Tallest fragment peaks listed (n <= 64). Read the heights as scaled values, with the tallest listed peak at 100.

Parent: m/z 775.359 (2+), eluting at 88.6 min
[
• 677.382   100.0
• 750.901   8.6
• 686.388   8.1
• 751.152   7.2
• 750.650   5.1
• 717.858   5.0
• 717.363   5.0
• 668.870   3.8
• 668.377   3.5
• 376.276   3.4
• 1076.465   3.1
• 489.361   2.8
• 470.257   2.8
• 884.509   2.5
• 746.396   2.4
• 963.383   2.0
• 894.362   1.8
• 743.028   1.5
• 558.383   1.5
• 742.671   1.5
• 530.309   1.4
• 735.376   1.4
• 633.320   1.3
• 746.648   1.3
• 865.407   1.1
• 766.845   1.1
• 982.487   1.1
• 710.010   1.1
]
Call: (tmt)-NGS(ph)YYS(ph)LK(tmt) (confidence 90%)
Mods: a TMT 6/10/11-plex tag on the N-terminus, phosphorylation on S3, phosphorylation on S6 and a TMT 6/10/11-plex tag on K8
Formula: C58[13C]8H104N12[15N]2O24P2
Taxon: Plasmodium falciparum
Residues the ladder does not order: N1-S3
Peak identities:
* 376.276 = y1
* 470.257 = b3-H3PO4
* 489.361 = y2
* 558.383 = y3-H3PO4
* 633.320 = b4-H3PO4
* 766.845 = precursor-NH3++
* 884.509 = y5-H3PO4
* 894.362 = b5
* 963.383 = b6-H3PO4
* 982.487 = y5
* 1076.465 = b7-H3PO4

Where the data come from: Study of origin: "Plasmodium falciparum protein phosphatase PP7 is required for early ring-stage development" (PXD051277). Source organism: Plasmodium falciparum 3D7. Experimental condition: strain: 3D7 DiCre PP7-HA:loxP; material: schizonts (saponin-lysed parasite pellet); medium: RPMI 1640 with Albumax II in human erythrocytes; extract: SMOAC phosphopeptide enrichment, basic reversed-phase fractionation; tmt channels: vehicle (DMSO) vs rapamycin-induced PP7 disruption, 5 each; fraction: fraction 4. The peptides come from proteins digested with trypsin. MS instrument: Orbitrap Eclipse | fragmentation: CID.